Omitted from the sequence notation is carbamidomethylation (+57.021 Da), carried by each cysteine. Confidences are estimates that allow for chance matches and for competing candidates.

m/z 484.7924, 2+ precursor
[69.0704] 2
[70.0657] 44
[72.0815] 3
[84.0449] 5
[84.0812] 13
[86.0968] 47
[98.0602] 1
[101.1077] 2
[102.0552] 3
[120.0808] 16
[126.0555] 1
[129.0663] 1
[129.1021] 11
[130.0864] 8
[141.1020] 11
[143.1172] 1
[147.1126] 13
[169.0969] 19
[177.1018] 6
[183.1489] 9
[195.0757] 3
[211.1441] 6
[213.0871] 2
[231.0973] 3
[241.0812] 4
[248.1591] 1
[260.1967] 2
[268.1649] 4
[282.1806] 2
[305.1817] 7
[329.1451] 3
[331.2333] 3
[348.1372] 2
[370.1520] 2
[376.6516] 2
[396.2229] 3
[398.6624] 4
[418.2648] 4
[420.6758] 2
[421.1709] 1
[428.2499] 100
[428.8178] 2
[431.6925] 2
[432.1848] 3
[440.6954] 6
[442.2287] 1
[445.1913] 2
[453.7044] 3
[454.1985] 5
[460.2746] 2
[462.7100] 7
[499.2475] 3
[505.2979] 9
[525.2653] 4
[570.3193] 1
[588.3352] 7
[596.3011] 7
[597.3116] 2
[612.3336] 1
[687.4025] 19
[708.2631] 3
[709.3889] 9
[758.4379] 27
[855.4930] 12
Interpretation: IPAVQEAIK
Estimated confidence: near certain, 99%
Alternative assignments: none close
PTMs: none
Chemical formula: C44H77N11O13
Calculated monoisotopic mass: 967.5702 Da
Mass error: +0.0 ppm
Share of listed intensity explained: 78%
Cleavages seen: 8 of 8
From protein: Chaperone protein DnaK (dnaK, A0ABN3ZBE7)
Organism: Bacillus atrophaeus
Residues the ladder does not order: none
Fragment ions:
mz,ion
428.2499,y(8)²⁺
86.0968,immonium L/I
70.0657,immonium P
758.4379,y(7)
687.4025,y(6)
169.0969,internal PA
147.1126,y(1)
84.0812,immonium K-NH3
855.4930,y(8)
129.1021,y(1)-H2O
141.1020,internal PA-CO
709.3889,b(7)
183.1489,a(2)
130.0864,y(1)-NH3
588.3352,y(5)
596.3011,internal PAVQEA
211.1441,b(2)
84.0449,immonium E-H2O
268.1649,internal PAV
525.2653,internal PAVQE
72.0815,immonium V
102.0552,immonium E
396.2229,internal PAVQ
331.2333,y(3)
329.1451,internal QEA
260.1967,y(2)
460.2746,y(4)
101.1077,immonium K
282.1806,b(3)
570.3193,y(5)-H2O
442.2287,internal QEAI

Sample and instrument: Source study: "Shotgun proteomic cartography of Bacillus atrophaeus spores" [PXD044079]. Sample origin: Bacillus atrophaeus ATCC 9372. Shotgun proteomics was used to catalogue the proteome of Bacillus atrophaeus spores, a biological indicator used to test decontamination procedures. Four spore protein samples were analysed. The sample: strain: ATCC 9372; material: spores; extract: SDS-PAGE single band, trypsin digest. Digestion was done with trypsin. Data were collected on Q Exactive HF.